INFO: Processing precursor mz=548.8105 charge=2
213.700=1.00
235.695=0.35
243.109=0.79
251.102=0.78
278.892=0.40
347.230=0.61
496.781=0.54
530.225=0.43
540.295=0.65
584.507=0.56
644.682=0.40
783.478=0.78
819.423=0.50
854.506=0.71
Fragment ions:
347.230,y2 +K(+72.02)K
783.478,y6
854.506,y7 +A
243.109,b2 +NQ
540.295,precursor-NH3++
Sequences that fit:
  NQAHSVLK(+72.02)K 35%

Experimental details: Species of origin: Homo sapiens. Sample conditions: strain: HepG2; material: cells; health: hepatoblastoma; genotype: wild type; extract: lysine lactylation peptide enrichment (pan anti-Kla). The proteins had been digested by trypsin. The instrument was Q Exactive HF, and the fragmentation method was HCD.